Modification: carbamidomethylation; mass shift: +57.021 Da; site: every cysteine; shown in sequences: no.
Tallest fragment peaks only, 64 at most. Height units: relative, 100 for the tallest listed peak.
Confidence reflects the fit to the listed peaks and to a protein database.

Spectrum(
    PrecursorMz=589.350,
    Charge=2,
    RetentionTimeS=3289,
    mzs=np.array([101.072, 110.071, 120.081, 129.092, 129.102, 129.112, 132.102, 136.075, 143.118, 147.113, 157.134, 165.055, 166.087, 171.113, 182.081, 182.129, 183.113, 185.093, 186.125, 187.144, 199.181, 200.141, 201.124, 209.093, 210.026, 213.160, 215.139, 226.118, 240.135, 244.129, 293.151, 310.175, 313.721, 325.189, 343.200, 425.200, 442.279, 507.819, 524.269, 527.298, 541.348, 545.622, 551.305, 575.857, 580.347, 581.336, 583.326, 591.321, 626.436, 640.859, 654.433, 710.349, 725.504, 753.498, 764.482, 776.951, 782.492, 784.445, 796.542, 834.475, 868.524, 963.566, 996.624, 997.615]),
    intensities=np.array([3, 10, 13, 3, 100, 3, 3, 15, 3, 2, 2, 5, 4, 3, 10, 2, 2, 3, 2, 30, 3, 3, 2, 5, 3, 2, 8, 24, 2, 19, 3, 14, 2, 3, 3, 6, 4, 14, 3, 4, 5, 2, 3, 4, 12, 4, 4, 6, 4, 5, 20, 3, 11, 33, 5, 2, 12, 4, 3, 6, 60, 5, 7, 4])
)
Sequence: TLARVIVDKY
Conf.: confident, 99%
Molecular formula: C54H92N14O15
Share of listed intensity explained: 48%
Bond coverage: 7 of 9
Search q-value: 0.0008
Species: Homo sapiens
Measured neutral mass: 1176.685 Da
Cleavage: one end was not made by the enzyme
Fragment matches: 129.112 is R immonium | 136.075 is Y immonium | 182.081 is y(1) | 187.144 is a(2) | 213.160 is internal-VI | 215.139 is b(2) | 244.129 is internal-DK | 293.151 is y(2)-17 | 310.175 is y(2) | 343.200 is internal-VDK | 425.200 is y(3) | 442.279 is b(4) | 524.269 is y(4) | 541.348 is b(5) | 580.347 is p-18^2+ | 626.436 is a(6) | 654.433 is b(6) | 725.504 is a(7) | 753.498 is b(7) | 868.524 is b(8) | 963.566 is y(8) | 996.624 is b(9)

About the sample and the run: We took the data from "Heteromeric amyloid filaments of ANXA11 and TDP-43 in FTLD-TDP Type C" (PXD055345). Organism: Homo sapiens. Conditions of this sample: material: prefrontal cortex, sarkosyl-insoluble filament extract; clinical group: FTLD-TDP type C; extract: sarkosyl-insoluble, chymotrypsin digest; fraction: 4. enzyme=chymotrypsin. Recorded with HCD fragmentation (instrument: Q Exactive Plus).